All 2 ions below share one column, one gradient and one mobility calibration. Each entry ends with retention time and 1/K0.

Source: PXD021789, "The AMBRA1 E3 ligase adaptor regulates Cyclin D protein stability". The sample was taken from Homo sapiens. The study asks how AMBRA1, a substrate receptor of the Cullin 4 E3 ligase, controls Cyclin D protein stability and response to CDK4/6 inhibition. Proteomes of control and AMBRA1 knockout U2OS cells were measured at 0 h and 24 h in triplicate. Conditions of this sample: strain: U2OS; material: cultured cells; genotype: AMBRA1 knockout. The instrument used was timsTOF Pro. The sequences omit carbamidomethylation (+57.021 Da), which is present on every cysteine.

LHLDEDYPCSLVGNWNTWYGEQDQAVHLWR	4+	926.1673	32.0	1.039
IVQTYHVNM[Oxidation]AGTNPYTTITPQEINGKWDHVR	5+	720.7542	21.1	0.992